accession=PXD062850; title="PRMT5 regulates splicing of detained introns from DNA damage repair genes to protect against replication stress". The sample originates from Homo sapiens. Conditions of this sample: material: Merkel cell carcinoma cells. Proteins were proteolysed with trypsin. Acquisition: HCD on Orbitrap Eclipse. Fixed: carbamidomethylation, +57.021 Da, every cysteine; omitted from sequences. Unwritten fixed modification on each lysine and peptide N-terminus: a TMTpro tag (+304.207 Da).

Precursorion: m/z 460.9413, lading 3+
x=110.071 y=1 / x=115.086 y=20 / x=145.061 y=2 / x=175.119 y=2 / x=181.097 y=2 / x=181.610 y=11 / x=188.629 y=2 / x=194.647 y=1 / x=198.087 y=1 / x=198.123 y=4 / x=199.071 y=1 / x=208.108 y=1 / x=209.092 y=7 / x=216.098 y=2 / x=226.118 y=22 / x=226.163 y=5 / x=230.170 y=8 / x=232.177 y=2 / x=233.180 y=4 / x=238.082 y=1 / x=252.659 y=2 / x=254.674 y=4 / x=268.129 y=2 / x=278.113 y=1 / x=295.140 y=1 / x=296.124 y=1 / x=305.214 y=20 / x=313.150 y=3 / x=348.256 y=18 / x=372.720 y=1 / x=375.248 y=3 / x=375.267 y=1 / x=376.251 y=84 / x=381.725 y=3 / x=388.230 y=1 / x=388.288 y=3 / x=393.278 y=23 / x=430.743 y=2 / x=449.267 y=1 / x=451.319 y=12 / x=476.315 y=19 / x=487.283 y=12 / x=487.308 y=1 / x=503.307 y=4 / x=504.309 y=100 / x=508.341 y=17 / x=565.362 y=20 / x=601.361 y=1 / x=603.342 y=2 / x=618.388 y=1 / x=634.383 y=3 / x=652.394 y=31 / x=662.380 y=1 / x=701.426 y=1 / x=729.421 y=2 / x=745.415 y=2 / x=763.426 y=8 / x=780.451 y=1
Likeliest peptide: AQPQSGGK 0.99
Calculated monoisotopic mass: 1379.8018 Da; Error: +0.2 ppm; Share of listed intensity explained: 78%; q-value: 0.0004; Taxon: Homo sapiens; Precursor neutral mass: 1379.802 Da; Order not fixed by the main ion series: none
Ions assigned: 145.06 -> internal SG, 198.09 -> internal QS-H2O, 198.12 -> internal QP-CO, 216.10 -> internal QS, 226.12 -> internal QP, 226.16 -> y1^2+, 254.67 -> y2^2+, 295.14 -> internal PQS-H2O, 305.21 -> intact tag, 313.15 -> internal PQS, 348.26 -> a1, 376.25 -> b1, 381.73 -> y5-H2O^2+, 430.74 -> y6-NH3^2+, 451.32 -> y1, 476.32 -> a2, 487.28 -> b2-NH3, 504.31 -> b2, 508.34 -> y2, 565.36 -> y3, 601.36 -> b3, 634.38 -> y4-H2O, 652.39 -> y4, 701.43 -> a4, 729.42 -> b4, 763.43 -> y5-NH3, 780.45 -> y5